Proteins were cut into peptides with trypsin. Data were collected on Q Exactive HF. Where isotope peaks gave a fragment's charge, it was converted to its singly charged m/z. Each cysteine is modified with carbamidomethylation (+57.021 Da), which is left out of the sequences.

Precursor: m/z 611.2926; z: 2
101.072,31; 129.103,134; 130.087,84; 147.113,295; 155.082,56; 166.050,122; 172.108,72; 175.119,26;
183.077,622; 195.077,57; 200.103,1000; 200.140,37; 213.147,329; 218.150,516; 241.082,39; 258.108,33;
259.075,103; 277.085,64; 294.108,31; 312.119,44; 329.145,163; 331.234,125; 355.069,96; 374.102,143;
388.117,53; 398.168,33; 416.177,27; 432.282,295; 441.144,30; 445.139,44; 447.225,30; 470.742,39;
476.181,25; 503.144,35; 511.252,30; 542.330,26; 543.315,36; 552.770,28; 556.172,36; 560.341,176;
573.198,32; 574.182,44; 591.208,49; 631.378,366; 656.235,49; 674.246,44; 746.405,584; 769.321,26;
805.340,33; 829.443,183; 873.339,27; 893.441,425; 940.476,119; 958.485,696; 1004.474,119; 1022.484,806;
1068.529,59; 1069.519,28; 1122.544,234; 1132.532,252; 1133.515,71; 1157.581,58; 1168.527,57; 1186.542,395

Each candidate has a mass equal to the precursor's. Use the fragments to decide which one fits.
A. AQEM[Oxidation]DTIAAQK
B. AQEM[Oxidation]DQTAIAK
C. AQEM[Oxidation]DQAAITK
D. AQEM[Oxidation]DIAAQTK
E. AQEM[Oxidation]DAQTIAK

Select E (AQEM[Oxidation]DAQTIAK). b and y ions matched: 11 for A, 12 for B, 11 for C, 10 for D and 14 for E.

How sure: 99%
What each peak is: y1 at 147.113, y2 at 218.150, y3 at 331.234, y4 at 432.282, y5 at 560.341, y6 at 631.378, y7 at 746.405, y8 at 893.441, y8^2+ at 447.225, y9 at 1022.484, b2 at 200.103, b3 at 329.145, b4 at 476.181, b5 at 591.208, y1-18 at 129.103, y1-17 at 130.087, y2-18 at 200.140, y5-18 at 542.330, y5-17 at 543.315, y8-64 at 829.443, y9-64 at 958.485, y9-18 at 1004.474, y10-18 at 1132.532, y10-17 at 1133.515, b2-17 at 183.077, b3-17 at 312.119, b5-18 at 573.198, b5-17 at 574.182, b8-18 at 873.339, a2 at 172.108, internal QE at 258.108, internal EM[Oxidation]-18 at 259.075, internal EM[Oxidation] at 277.085, internal DAQT at 416.177, immonium Q at 101.072